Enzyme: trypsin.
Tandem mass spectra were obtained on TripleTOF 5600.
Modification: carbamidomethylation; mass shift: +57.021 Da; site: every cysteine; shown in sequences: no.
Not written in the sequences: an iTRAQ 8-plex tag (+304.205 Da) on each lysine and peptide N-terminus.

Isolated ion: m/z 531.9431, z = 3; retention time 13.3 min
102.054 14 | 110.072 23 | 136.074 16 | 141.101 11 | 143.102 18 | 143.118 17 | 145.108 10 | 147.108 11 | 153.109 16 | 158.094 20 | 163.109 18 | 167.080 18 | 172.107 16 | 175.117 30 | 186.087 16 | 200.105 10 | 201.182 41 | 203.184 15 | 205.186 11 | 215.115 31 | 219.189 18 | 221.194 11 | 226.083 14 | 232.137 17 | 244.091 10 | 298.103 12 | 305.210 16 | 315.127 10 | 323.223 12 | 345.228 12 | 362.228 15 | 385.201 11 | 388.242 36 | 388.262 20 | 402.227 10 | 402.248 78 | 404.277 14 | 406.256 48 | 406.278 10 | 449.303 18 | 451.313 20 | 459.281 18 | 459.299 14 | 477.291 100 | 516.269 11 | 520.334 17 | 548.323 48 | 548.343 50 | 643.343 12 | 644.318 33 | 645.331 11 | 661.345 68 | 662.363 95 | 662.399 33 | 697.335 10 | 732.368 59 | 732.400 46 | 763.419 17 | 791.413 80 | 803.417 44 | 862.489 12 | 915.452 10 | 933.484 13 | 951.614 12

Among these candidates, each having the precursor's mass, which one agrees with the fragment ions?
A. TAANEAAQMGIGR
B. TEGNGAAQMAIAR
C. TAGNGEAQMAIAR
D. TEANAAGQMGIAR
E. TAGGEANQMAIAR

TAANEAAQMGIGR (A).

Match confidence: 99%
Assigned peaks: {"imm E": 102.054, "y1-NH3": 158.094, "int AQ-CO": 172.107, "y1": 175.117, "int AN": 186.087, "int AQ": 200.105, "y2-NH3": 215.115, "int NE-H2O": 226.083, "y2": 232.137, "int NE": 244.091, "whole tag": 305.210, "int ANE": 315.127, "y3": 345.228, "y8++": 402.227, "y4": 402.248, "b1": 406.256, "a2": 449.303, "b2-H2O": 459.281, "b2": 477.291, "y5-NH3": 516.269, "a3": 520.334, "b3": 548.343, "y6-NH3": 644.318, "b4-NH3": 645.331, "y6": 661.345, "b4": 662.363, "y7": 732.368, "a5": 763.419, "b5": 791.413, "y8": 803.417, "b6": 862.489, "b7-H2O": 915.452, "b7": 933.484}